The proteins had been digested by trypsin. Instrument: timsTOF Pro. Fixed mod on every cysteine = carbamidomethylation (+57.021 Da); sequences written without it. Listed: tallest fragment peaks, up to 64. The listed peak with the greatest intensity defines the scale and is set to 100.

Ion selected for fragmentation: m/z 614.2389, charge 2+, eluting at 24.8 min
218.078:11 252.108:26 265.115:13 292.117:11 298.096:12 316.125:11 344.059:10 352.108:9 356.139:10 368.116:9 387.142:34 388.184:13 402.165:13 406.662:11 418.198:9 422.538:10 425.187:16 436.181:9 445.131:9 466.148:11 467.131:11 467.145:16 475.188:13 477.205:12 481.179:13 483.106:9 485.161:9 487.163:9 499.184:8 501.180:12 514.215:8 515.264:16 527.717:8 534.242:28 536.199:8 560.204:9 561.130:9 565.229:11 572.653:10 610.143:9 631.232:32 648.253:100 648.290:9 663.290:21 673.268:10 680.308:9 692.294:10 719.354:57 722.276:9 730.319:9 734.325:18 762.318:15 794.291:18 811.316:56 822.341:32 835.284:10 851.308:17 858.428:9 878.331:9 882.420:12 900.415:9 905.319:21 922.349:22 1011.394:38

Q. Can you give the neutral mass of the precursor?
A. Take the m/z, subtract 1.00728, multiply what remains by 2, and you get 1226.463 Da.

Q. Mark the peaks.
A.
y_5 648.253
y_6 811.316
y_8 1011.394
y_3 387.142
y_5-17 631.232
y_7-18 922.349
y_6-17 794.291
y_4 501.180

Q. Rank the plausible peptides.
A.
1. SEAEYFNHCA | 99%

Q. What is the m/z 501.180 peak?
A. m/z: 501.180 | Ion: y_4 | Description: the last 4 residues (NHCA), charge 1+

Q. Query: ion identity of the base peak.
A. It is y_5 at m/z 648.253: the last 5 residues (FNHCA), charge 1+.